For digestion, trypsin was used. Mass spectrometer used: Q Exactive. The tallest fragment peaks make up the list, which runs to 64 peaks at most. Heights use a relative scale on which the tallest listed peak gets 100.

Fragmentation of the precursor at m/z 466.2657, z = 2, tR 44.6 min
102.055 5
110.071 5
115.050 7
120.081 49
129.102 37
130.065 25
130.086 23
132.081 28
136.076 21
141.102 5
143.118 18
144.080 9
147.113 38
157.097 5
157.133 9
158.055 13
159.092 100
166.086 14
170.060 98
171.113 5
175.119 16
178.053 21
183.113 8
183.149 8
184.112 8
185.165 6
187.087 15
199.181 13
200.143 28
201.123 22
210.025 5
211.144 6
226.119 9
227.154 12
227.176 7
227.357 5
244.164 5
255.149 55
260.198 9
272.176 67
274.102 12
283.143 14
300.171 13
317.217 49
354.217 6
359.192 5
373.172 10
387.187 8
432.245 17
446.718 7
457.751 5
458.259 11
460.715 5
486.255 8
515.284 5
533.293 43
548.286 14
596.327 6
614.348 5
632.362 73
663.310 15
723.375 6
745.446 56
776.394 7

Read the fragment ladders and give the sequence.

A neutral mass of 930.517 Da follows from the precursor at m/z 466.2657 with charge 2+.

Starting from water plus a proton (19.018), the y series reads from the C-terminus:
y1 147.113: +128.095 = K
y2 260.198: +113.085 = L/I
y3 317.217: +57.019 = G
y4 432.245: +115.028 = D
y5 533.293: +101.048 = T
y6 632.362: +99.069 = V
y7 745.446: +113.084 = L/I
Mass difference, last y ion to MH+: 186.08 = W

Spectrum assigned to WLVTDGLK (calc. 930.517 Da). The mass differences alone cannot distinguish L from I.

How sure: very strong, 99%
What each peak is: y1-H2O 129.102, y1-NH3 130.086, internal GL-CO 143.118, y1 147.113, imm. W 159.092, internal GL 171.113, internal VT-H2O 183.113, internal VT 201.123, y2 260.198, a2 272.176, internal TDG 274.102, b2 300.171, y3 317.217, internal VTDG 373.172, internal TDGL 387.187, y4 432.245, parent-NH3++ 457.751, y5-H2O 515.284, y5 533.293, y6-H2O 614.348, y6 632.362, y7 745.446